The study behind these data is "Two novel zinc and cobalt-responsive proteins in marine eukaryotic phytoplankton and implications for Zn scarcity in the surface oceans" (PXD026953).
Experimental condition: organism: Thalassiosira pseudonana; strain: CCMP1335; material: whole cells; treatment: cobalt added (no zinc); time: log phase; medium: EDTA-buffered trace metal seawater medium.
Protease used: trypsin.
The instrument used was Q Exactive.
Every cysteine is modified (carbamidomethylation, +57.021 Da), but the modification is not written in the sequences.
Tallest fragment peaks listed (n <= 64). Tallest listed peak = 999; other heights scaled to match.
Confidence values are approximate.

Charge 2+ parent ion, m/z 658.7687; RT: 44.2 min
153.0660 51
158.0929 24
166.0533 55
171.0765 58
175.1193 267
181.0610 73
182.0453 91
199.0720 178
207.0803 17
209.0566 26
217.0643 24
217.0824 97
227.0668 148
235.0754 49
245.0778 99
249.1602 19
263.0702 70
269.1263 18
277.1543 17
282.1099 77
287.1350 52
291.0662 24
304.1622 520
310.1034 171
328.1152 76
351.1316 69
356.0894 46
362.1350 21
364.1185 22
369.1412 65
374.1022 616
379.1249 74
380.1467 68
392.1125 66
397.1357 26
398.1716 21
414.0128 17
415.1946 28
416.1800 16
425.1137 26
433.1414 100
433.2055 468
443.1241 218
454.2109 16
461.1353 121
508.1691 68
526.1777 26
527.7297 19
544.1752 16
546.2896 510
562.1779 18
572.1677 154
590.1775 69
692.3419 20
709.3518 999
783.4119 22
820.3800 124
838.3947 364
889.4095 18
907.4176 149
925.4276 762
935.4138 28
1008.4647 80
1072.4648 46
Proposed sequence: EDM(ox)SEYLEER (confidence 0.99)
Chemical formula: C53H81N13O24S
Calculated monoisotopic mass: 1315.5238 Da
Precursor mass error: -0.7 ppm
Matched intensity: 77%
Precursor neutral mass: 1315.523 Da
Peak labels:
y5: 709.3518
y7: 925.4276
b3-18: 374.1022
y2: 304.1622
y4: 546.2896
y3: 433.2055
y6: 838.3947
y1: 175.1193
y7-18: 907.4176
b2-18: 227.0668
y6-18: 820.3800
b4-18: 461.1353
b2: 245.0778
a2: 217.0824
y8-64: 1008.4647
b3-64: 328.1152
int(DM(ox)): 263.0702
b5-18: 590.1775
int(SEY): 380.1467
b3: 392.1125
y2-17: 287.1350
int(M(ox)S): 235.0754
y8: 1072.4648
y3-18: 415.1946
int(M(ox)S-18): 217.0643
y1-17: 158.0929
a3: 364.1185
int(SEY-18): 362.1350
int(YL-28): 249.1602
y8-18(2+): 527.7297
int(M(ox)S-28): 207.0803
int(YL): 277.1543
y7-18(2+): 454.2109
y3-17: 416.1800